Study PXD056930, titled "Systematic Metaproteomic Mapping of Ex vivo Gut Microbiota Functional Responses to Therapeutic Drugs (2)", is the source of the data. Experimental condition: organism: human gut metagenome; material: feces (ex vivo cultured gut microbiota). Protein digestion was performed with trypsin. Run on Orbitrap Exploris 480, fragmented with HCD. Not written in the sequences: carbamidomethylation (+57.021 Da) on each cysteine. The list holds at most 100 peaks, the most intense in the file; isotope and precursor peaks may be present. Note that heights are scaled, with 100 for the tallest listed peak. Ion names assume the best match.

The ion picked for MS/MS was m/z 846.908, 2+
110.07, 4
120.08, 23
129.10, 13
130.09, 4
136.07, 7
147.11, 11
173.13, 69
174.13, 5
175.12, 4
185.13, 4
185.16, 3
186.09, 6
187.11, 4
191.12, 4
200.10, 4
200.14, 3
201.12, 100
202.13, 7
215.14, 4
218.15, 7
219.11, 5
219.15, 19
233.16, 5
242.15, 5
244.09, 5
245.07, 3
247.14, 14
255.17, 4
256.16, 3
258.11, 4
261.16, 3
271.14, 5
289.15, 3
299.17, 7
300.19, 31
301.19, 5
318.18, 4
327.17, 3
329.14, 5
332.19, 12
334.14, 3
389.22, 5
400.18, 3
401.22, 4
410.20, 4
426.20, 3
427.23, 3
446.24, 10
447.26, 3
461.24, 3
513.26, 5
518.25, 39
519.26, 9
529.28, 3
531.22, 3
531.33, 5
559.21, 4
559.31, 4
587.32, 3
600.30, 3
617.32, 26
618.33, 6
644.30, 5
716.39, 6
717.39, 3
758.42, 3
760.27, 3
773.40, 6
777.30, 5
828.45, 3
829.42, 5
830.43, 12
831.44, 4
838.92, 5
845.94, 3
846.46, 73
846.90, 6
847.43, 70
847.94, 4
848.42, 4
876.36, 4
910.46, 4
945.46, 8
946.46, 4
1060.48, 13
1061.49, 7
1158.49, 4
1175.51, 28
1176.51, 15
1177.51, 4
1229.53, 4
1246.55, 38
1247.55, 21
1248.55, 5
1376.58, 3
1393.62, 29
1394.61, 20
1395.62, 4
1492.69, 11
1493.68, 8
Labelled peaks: immonium F (120.08), y1-H2O (129.10), y1-NH3 (130.09), y1 (147.11), a2 (173.13), a2 isotope (174.13), int(NA) (186.09), int(FA-CO) (191.12), y2-H2O (200.14), b2 (201.12), b2 isotope (202.13), y2 (218.15), int(FA) (219.11), int(VF-CO) (219.15), int(EN) (244.09), int(VF) (247.14), int(VVG) (256.16), b3 (300.19), b3 isotope (301.19), int(VFA) (318.18), int(DNV) (329.14), y3 (332.19), int(FAD) (334.14), y4 (461.24), y5 (518.25), y5 isotope (519.26), y6-NH3 (600.30), y6 (617.32), y6 isotope (618.33), y7 (716.39), y7 isotope (717.39), y8 (830.43), y8 isotope (831.44), precursor 2+ (846.90), y9 (945.46), y9 isotope (946.46), y10 (1060.48), y10 isotope (1061.49), y11-NH3 (1158.49), y11 (1175.51), y11 isotope (1176.51), y11 2nd isotope (1177.51), y12-NH3 (1229.53), y12 (1246.55), y12 isotope (1247.55), y12 2nd isotope (1248.55), y13-NH3 (1376.58), y13 (1393.62), y13 isotope (1394.61), y13 2nd isotope (1395.62), y14 (1492.69), y14 isotope (1493.68)
Possible sequences:
* TVVFADDDNVVGENAK - very high
Theoretical neutral mass: 1691.8002 Da
Share of listed intensity explained: 68%
Bonds covered: 14 of 15
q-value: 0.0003
Precursor neutral mass: 1691.801 Da
Residues the ladder does not order: T1-V2